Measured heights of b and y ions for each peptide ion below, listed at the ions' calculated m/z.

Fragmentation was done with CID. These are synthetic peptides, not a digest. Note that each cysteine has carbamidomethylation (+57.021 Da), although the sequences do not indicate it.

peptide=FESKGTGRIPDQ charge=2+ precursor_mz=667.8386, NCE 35
m_z:262.103; ab:0.03; id:y2 / m_z:277.118; ab:0.08; id:b2 / m_z:343.185; ab:0.01; id:y6^2 / m_z:354.172; ab:0.01; id:b7^2
m_z:359.156; ab:0.24; id:y3 / m_z:364.150; ab:0.06; id:b3 / m_z:393.709; ab:0.01; id:y7^2 / m_z:422.220; ab:0.01; id:y8^2
m_z:432.222; ab:0.01; id:b8^2 / m_z:472.240; ab:0.05; id:y4 / m_z:486.267; ab:0.14; id:y9^2 / m_z:488.764; ab:0.02; id:b9^2
m_z:492.245; ab:0.05; id:b4 / m_z:529.783; ab:0.86; id:y10^2 / m_z:537.291; ab:0.03; id:b10^2 / m_z:549.267; ab:0.04; id:b5
m_z:594.304; ab:0.06; id:y11^2 / m_z:594.804; ab:1.00; id:b11^2 / m_z:628.341; ab:0.08; id:y5 / m_z:650.314; ab:0.31; id:b6
m_z:685.363; ab:0.17; id:y6 / m_z:707.336; ab:0.01; id:b7 / m_z:786.410; ab:0.15; id:y7 / m_z:843.432; ab:0.84; id:y8
m_z:863.437; ab:0.08; id:b8 / m_z:971.527; ab:0.04; id:y9 / m_z:976.521; ab:0.38; id:b9 / m_z:1058.559; ab:0.09; id:y10
m_z:1073.574; ab:0.01; id:b10 / m_z:1187.601; ab:0.02; id:y11 / m_z:1188.601; ab:0.13; id:b11

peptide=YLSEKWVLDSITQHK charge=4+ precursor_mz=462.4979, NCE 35
m_z:138.082; ab:0.01; id:y3^3 / m_z:142.589; ab:0.01; id:y2^2 / m_z:147.113; ab:0.01; id:y1 / m_z:209.459; ab:0.01; id:y5^3
m_z:257.143; ab:0.01; id:y4^2 / m_z:276.812; ab:0.07; id:y7^3 / m_z:277.155; ab:0.07; id:b2 / m_z:284.172; ab:0.01; id:y2
m_z:311.166; ab:0.01; id:b5^2 / m_z:313.685; ab:0.01; id:y5^2 / m_z:314.507; ab:0.01; id:y8^3 / m_z:347.529; ab:0.01; id:y9^3
m_z:357.201; ab:0.05; id:y6^2 / m_z:364.187; ab:0.01; id:b3 / m_z:404.205; ab:0.03; id:b6^2 / m_z:409.556; ab:0.04; id:y10^3
m_z:412.230; ab:0.01; id:y3 / m_z:414.714; ab:0.02; id:y7^2 / m_z:452.254; ab:0.01; id:y11^3 / m_z:453.740; ab:0.09; id:b7^2
m_z:471.256; ab:0.04; id:y8^2 / m_z:493.229; ab:0.01; id:b4 / m_z:495.268; ab:0.02; id:y12^3 / m_z:510.282; ab:0.01; id:b8^2
m_z:513.278; ab:0.05; id:y4 / m_z:520.790; ab:0.05; id:y9^2 / m_z:524.279; ab:1.00; id:y13^3 / m_z:561.974; ab:0.12; id:y14^3
m_z:567.626; ab:0.01; id:b14^3 / m_z:567.795; ab:0.01; id:b9^2 / m_z:611.311; ab:0.01; id:b10^2 / m_z:613.830; ab:0.03; id:y10^2
m_z:621.324; ab:0.01; id:b5 / m_z:626.362; ab:0.01; id:y5 / m_z:667.853; ab:0.01; id:b11^2 / m_z:677.878; ab:0.01; id:y11^2
m_z:713.394; ab:0.01; id:y6 / m_z:718.377; ab:0.01; id:b12^2 / m_z:742.399; ab:0.01; id:y12^2 / m_z:785.915; ab:0.01; id:y13^2
m_z:807.404; ab:0.01; id:b6 / m_z:828.421; ab:0.01; id:y7 / m_z:906.472; ab:0.01; id:b7 / m_z:941.505; ab:0.01; id:y8
m_z:1019.556; ab:0.01; id:b8 / m_z:1134.583; ab:0.01; id:b9 / m_z:1221.615; ab:0.01; id:b10

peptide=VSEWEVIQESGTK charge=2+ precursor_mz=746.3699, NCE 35
m_z:248.160; ab:0.01; id:y2 / m_z:305.182; ab:0.13; id:y3 / m_z:316.150; ab:0.08; id:b3 / m_z:325.161; ab:0.01; id:y6^2
m_z:392.214; ab:0.18; id:y4 / m_z:431.237; ab:0.01; id:y8^2 / m_z:502.230; ab:0.14; id:b4 / m_z:521.257; ab:0.39; id:y5
m_z:588.798; ab:0.06; id:y10^2 / m_z:631.272; ab:0.40; id:b5 / m_z:649.315; ab:0.87; id:y6 / m_z:653.320; ab:0.20; id:y11^2
m_z:696.836; ab:0.07; id:y12^2 / m_z:730.341; ab:0.41; id:b6 / m_z:762.399; ab:1.00; id:y7 / m_z:843.425; ab:0.52; id:b7
m_z:861.468; ab:0.72; id:y8 / m_z:971.483; ab:0.24; id:b8 / m_z:990.510; ab:0.65; id:y9 / m_z:1100.526; ab:0.21; id:b9
m_z:1176.589; ab:0.40; id:y10 / m_z:1187.558; ab:0.22; id:b10 / m_z:1244.579; ab:0.02; id:b11 / m_z:1305.632; ab:0.10; id:y11
m_z:1345.627; ab:0.12; id:b12 / m_z:1392.664; ab:0.04; id:y12

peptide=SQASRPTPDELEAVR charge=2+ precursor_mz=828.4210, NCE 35
m_z:274.187; ab:0.01; id:y2 / m_z:287.135; ab:0.03; id:b3 / m_z:345.224; ab:0.19; id:y3 / m_z:374.167; ab:0.02; id:b4
m_z:413.214; ab:0.01; id:b8^2 / m_z:416.214; ab:0.01; id:y7^2 / m_z:464.740; ab:0.01; id:y8^2 / m_z:474.267; ab:0.03; id:y4
m_z:515.264; ab:0.01; id:y9^2 / m_z:530.268; ab:0.22; id:b5 / m_z:535.249; ab:0.04; id:b10^2 / m_z:563.791; ab:0.01; id:y10^2
m_z:587.351; ab:0.31; id:y5 / m_z:591.791; ab:0.02; id:b11^2 / m_z:627.321; ab:0.01; id:b6 / m_z:641.841; ab:0.03; id:y11^2
m_z:656.312; ab:0.06; id:b12^2 / m_z:685.357; ab:0.06; id:y12^2 / m_z:691.831; ab:0.03; id:b13^2 / m_z:716.394; ab:0.88; id:y6
m_z:720.876; ab:0.07; id:y13^2 / m_z:728.369; ab:0.07; id:b7 / m_z:741.365; ab:0.03; id:b14^2 / m_z:784.905; ab:0.04; id:y14^2
m_z:825.421; ab:0.01; id:b8 / m_z:831.421; ab:0.01; id:y7 / m_z:928.473; ab:0.18; id:y8 / m_z:940.448; ab:1.00; id:b9
m_z:1029.521; ab:0.02; id:y9 / m_z:1069.491; ab:0.23; id:b10 / m_z:1126.574; ab:0.71; id:y10 / m_z:1182.575; ab:0.06; id:b11
m_z:1282.675; ab:0.01; id:y11 / m_z:1311.618; ab:0.25; id:b12 / m_z:1369.707; ab:0.01; id:y12 / m_z:1382.655; ab:0.09; id:b13
m_z:1440.744; ab:0.01; id:y13 / m_z:1481.723; ab:0.14; id:b14

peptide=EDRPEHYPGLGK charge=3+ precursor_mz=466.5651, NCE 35
m_z:147.113; ab:0.05; id:y1 / m_z:159.113; ab:0.01; id:y3^2 / m_z:187.624; ab:0.02; id:y4^2 / m_z:201.093; ab:0.42; id:b3^2
m_z:204.134; ab:0.07; id:y2 / m_z:236.150; ab:0.14; id:y5^2 / m_z:245.077; ab:0.03; id:b2 / m_z:314.140; ab:0.01; id:b5^2
m_z:317.218; ab:0.17; id:y3 / m_z:317.682; ab:0.17; id:y6^2 / m_z:374.240; ab:0.24; id:y4 / m_z:382.670; ab:1.00; id:b6^2
m_z:386.211; ab:0.23; id:y7^2 / m_z:401.178; ab:0.04; id:b3 / m_z:450.732; ab:0.66; id:y8^2 / m_z:471.293; ab:0.85; id:y5
m_z:498.231; ab:0.03; id:b4 / m_z:499.259; ab:0.08; id:y9^2 / m_z:512.728; ab:0.05; id:b8^2 / m_z:541.239; ab:0.05; id:b9^2
m_z:577.309; ab:0.29; id:y10^2 / m_z:597.781; ab:0.14; id:b10^2 / m_z:626.291; ab:0.33; id:b11^2 / m_z:627.273; ab:0.16; id:b5
m_z:634.356; ab:0.44; id:y6 / m_z:764.332; ab:0.43; id:b6 / m_z:771.415; ab:0.01; id:y7 / m_z:900.457; ab:0.01; id:y8
m_z:927.396; ab:0.06; id:b7 / m_z:1081.470; ab:0.01; id:b9

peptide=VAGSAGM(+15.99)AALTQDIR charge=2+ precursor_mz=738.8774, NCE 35
m_z:228.134; ab:0.01; id:b3 / m_z:288.203; ab:0.39; id:y2 / m_z:315.166; ab:0.02; id:b4 / m_z:386.203; ab:0.06; id:b5
m_z:403.230; ab:0.16; id:y3 / m_z:443.225; ab:0.01; id:b6 / m_z:444.251; ab:0.01; id:y8^2 / m_z:531.289; ab:0.32; id:y4
m_z:546.279; ab:0.03; id:y10^2 / m_z:581.798; ab:0.03; id:y11^2 / m_z:590.260; ab:0.07; id:b7 / m_z:625.314; ab:0.08; id:y12^2
m_z:632.336; ab:1.00; id:y5 / m_z:653.825; ab:0.37; id:y13^2 / m_z:661.297; ab:0.12; id:b8 / m_z:689.343; ab:0.15; id:y14^2
m_z:732.334; ab:0.01; id:b9 / m_z:745.420; ab:0.51; id:y6 / m_z:816.457; ab:0.61; id:y7 / m_z:845.419; ab:0.28; id:b10
m_z:887.495; ab:0.54; id:y8 / m_z:946.466; ab:0.07; id:b11 / m_z:1034.530; ab:0.15; id:y9 / m_z:1074.525; ab:0.10; id:b12
m_z:1091.551; ab:0.54; id:y10 / m_z:1162.589; ab:0.16; id:y11 / m_z:1189.552; ab:0.23; id:b13 / m_z:1249.620; ab:0.02; id:y12
m_z:1302.636; ab:0.10; id:b14 / m_z:1306.642; ab:0.05; id:y13 / m_z:1377.679; ab:0.01; id:y14

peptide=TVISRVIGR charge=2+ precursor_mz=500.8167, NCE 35
m_z:175.119; ab:0.52; id:y1 / m_z:201.123; ab:0.88; id:b2 / m_z:232.140; ab:0.37; id:y2 / m_z:279.174; ab:0.02; id:b5^2
m_z:300.701; ab:0.19; id:y5^2 / m_z:314.207; ab:0.13; id:b3 / m_z:344.217; ab:0.20; id:y6^2 / m_z:345.224; ab:0.50; id:y3
m_z:385.250; ab:0.07; id:b7^2 / m_z:400.759; ab:0.80; id:y7^2 / m_z:401.239; ab:0.80; id:b4 / m_z:413.761; ab:0.05; id:b8^2
m_z:444.293; ab:1.00; id:y4 / m_z:450.293; ab:0.27; id:y8^2 / m_z:557.341; ab:0.48; id:b5 / m_z:600.394; ab:0.08; id:y5
m_z:656.409; ab:0.28; id:b6 / m_z:687.426; ab:0.19; id:y6 / m_z:769.493; ab:0.57; id:b7 / m_z:800.510; ab:0.28; id:y7
m_z:826.515; ab:0.86; id:b8 / m_z:899.578; ab:0.01; id:y8

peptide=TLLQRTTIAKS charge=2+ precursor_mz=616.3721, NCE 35
m_z:215.139; ab:0.05; id:b2 / m_z:234.145; ab:0.07; id:y2 / m_z:260.160; ab:0.01; id:y5^2 / m_z:305.182; ab:0.07; id:y3
m_z:328.223; ab:0.02; id:b3 / m_z:357.219; ab:0.01; id:b6^2 / m_z:407.743; ab:0.01; id:b7^2 / m_z:418.266; ab:0.02; id:y4
m_z:452.764; ab:0.01; id:y8^2 / m_z:456.282; ab:0.01; id:b4 / m_z:464.285; ab:0.01; id:b8^2 / m_z:499.803; ab:0.02; id:b9^2
m_z:509.306; ab:0.18; id:y9^2 / m_z:519.314; ab:0.03; id:y5 / m_z:563.851; ab:0.09; id:b10^2 / m_z:565.848; ab:0.02; id:y10^2
m_z:612.383; ab:0.01; id:b5 / m_z:620.361; ab:0.01; id:y6 / m_z:713.430; ab:0.06; id:b6 / m_z:776.462; ab:0.04; id:y7
m_z:814.478; ab:0.12; id:b7 / m_z:904.521; ab:0.07; id:y8 / m_z:927.562; ab:0.56; id:b8 / m_z:998.599; ab:1.00; id:b9
m_z:1017.605; ab:0.09; id:y9 / m_z:1126.694; ab:0.01; id:b10

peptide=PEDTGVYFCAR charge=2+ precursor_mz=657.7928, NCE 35
m_z:227.103; ab:0.13; id:b2 / m_z:246.156; ab:0.02; id:y2 / m_z:342.130; ab:0.34; id:b3 / m_z:406.187; ab:0.14; id:y3
m_z:408.197; ab:0.01; id:y6^2 / m_z:443.177; ab:0.12; id:b4 / m_z:487.232; ab:0.01; id:y8^2 / m_z:500.199; ab:0.10; id:b5
m_z:544.745; ab:0.01; id:y9^2 / m_z:553.255; ab:0.37; id:y4 / m_z:599.267; ab:0.30; id:b6 / m_z:609.266; ab:0.01; id:y10^2
m_z:716.318; ab:1.00; id:y5 / m_z:762.330; ab:0.11; id:b7 / m_z:815.387; ab:0.21; id:y6 / m_z:872.408; ab:0.47; id:y7
m_z:909.399; ab:0.05; id:b8 / m_z:973.456; ab:0.27; id:y8 / m_z:1069.430; ab:0.03; id:b9 / m_z:1088.483; ab:0.58; id:y9
m_z:1140.467; ab:0.03; id:b10 / m_z:1217.526; ab:0.09; id:y10

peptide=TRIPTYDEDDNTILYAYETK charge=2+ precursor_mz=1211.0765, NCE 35
m_z:371.240; ab:0.03; id:b3 / m_z:377.203; ab:0.04; id:y3 / m_z:468.293; ab:0.01; id:b4 / m_z:540.266; ab:0.24; id:y4
m_z:569.341; ab:0.01; id:b5 / m_z:608.316; ab:0.03; id:y10^2 / m_z:611.304; ab:0.31; id:y5 / m_z:660.789; ab:0.03; id:b11^2
m_z:711.313; ab:0.04; id:b12^2 / m_z:723.343; ab:0.03; id:y12^2 / m_z:732.404; ab:0.14; id:b6 / m_z:767.855; ab:0.05; id:b13^2
m_z:774.367; ab:0.49; id:y6 / m_z:824.397; ab:0.05; id:b14^2 / m_z:847.431; ab:1.00; id:b7 / m_z:887.451; ab:0.42; id:y7
m_z:905.928; ab:0.09; id:b15^2 / m_z:926.910; ab:0.01; id:y15^2 / m_z:941.447; ab:0.11; id:b16^2 / m_z:976.473; ab:0.20; id:b8
m_z:977.434; ab:0.08; id:y16^2 / m_z:1000.535; ab:0.09; id:y8 / m_z:1025.960; ab:0.03; id:y17^2 / m_z:1082.502; ab:0.19; id:y18^2
m_z:1087.500; ab:0.08; id:b18^2 / m_z:1091.500; ab:0.81; id:b9 / m_z:1101.583; ab:0.07; id:y9 / m_z:1138.024; ab:0.10; id:b19^2
m_z:1160.553; ab:0.02; id:y19^2 / m_z:1215.626; ab:0.04; id:y10 / m_z:1320.570; ab:0.08; id:b11 / m_z:1330.652; ab:0.48; id:y11
m_z:1421.618; ab:0.07; id:b12 / m_z:1445.679; ab:0.12; id:y12 / m_z:1534.702; ab:0.45; id:b13 / m_z:1574.722; ab:0.55; id:y13
m_z:1647.786; ab:0.76; id:b14 / m_z:1689.749; ab:0.07; id:y14 / m_z:1810.849; ab:0.63; id:b15 / m_z:1852.812; ab:0.01; id:y15
m_z:1881.886; ab:0.38; id:b16

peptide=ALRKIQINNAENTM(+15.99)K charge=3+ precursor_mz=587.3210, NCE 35
m_z:171.118; ab:0.01; id:b3^2 / m_z:185.128; ab:0.04; id:b2 / m_z:198.102; ab:0.02; id:y3^2 / m_z:235.166; ab:0.05; id:b4^2
m_z:255.123; ab:0.01; id:y4^2 / m_z:291.708; ab:0.05; id:b5^2 / m_z:294.148; ab:0.12; id:y2 / m_z:341.230; ab:0.17; id:b3
m_z:355.737; ab:0.09; id:b6^2 / m_z:395.196; ab:0.24; id:y3 / m_z:412.184; ab:0.54; id:y7^2 / m_z:412.279; ab:0.54; id:b7^2
m_z:469.206; ab:0.58; id:y8^2 / m_z:469.301; ab:0.58; id:b8^2 / m_z:469.325; ab:0.58; id:b4 / m_z:509.239; ab:0.78; id:y4
m_z:525.748; ab:0.11; id:y9^2 / m_z:526.322; ab:0.38; id:b9^2 / m_z:561.841; ab:0.37; id:b10^2 / m_z:582.409; ab:0.02; id:b5
m_z:589.777; ab:0.01; id:y10^2 / m_z:626.362; ab:0.59; id:b11^2 / m_z:638.281; ab:0.80; id:y5 / m_z:646.319; ab:0.14; id:y11^2
m_z:683.383; ab:0.49; id:b12^2 / m_z:709.319; ab:0.82; id:y6 / m_z:710.367; ab:0.73; id:y12^2 / m_z:710.467; ab:0.73; id:b6
m_z:733.907; ab:0.25; id:b13^2 / m_z:788.417; ab:0.13; id:y13^2 / m_z:807.425; ab:0.73; id:b14^2 / m_z:823.361; ab:1.00; id:y7
m_z:823.551; ab:1.00; id:b7 / m_z:937.404; ab:0.67; id:y8 / m_z:937.594; ab:0.67; id:b8 / m_z:1050.488; ab:0.13; id:y9
m_z:1051.637; ab:0.12; id:b9 / m_z:1122.674; ab:0.02; id:b10 / m_z:1178.547; ab:0.01; id:y10 / m_z:1251.717; ab:0.01; id:b11
m_z:1291.631; ab:0.01; id:y11

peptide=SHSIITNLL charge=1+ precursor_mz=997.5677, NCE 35
m_z:312.130; ab:0.01; id:b3 / m_z:359.229; ab:0.01; id:y3 / m_z:425.214; ab:0.05; id:b4 / m_z:460.277; ab:0.01; id:y4
m_z:538.298; ab:0.15; id:b5 / m_z:573.361; ab:0.01; id:y5 / m_z:639.346; ab:0.07; id:b6 / m_z:686.445; ab:0.01; id:y6
m_z:753.389; ab:0.18; id:b7 / m_z:773.477; ab:0.01; id:y7 / m_z:866.473; ab:1.00; id:b8 / m_z:910.536; ab:0.01; id:y8